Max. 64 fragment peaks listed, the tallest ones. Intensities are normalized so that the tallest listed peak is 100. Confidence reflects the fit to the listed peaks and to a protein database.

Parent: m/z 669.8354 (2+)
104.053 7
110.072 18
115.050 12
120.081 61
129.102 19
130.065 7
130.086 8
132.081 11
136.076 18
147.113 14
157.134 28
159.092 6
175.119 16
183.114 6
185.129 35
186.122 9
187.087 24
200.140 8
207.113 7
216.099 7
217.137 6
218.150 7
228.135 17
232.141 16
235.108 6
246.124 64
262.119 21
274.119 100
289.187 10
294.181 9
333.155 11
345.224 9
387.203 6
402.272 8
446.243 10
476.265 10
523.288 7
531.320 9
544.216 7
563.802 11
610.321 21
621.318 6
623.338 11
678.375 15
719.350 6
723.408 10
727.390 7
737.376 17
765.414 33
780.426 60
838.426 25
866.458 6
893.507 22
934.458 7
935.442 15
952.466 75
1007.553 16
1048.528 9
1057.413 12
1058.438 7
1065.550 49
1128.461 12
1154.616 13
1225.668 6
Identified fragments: 274.119 b2; 952.466 y8; 246.124 a2; 120.081 imm F; 1065.550 y9; 838.426 y7; 262.119 internal NF; 228.135 internal IN; 737.376 y6; 232.141 y2; 175.119 y1; 935.442 y8-NH3; 623.338 y5; 476.265 y4; 345.224 y3; 1048.528 y9-NH3; 200.140 internal IN-CO; 934.458 y8-H2O; 104.053 imm M; 216.099 internal NT; 159.092 imm W; 387.203 b3
Assignment: SWINTNFMIGR
Estimated confidence: 0.99
Mods: none | Elemental formula: C60H91N17O16S | Matched intensity: 49% | Cleavages seen: 9 of 10 | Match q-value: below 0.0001 | Neutral mass: 1337.656 Da | Residues the ladder does not order: S1-W2
Probable co-eluting peptide: IAFNLGLSGTAFK, charge 2, m/z 669.88; its peaks: 147.113 y1; 185.129 b2; 294.181 y2; 446.243 b4; 523.288 y5; 610.321 y6; 723.408 y7; 780.426 y8; 893.507 y9; 1007.553 y10; 1154.616 y11

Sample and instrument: The biological material was derived from Maribacter sp. MAR_2009_72. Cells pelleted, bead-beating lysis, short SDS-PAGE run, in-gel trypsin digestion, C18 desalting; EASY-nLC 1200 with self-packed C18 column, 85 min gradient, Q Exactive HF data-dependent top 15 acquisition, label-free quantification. Sample details: strain: MAR_2009_72 (DSM 29384); material: cells; medium: HaHa_100V with 0.3 g/L casamino acids; treatment: galactose; dose: 2 g/L; time: harvest at OD600 0.25. The digest was prepared with trypsin. Tandem mass spectra were obtained on Q Exactive HF by means of HCD fragmentation.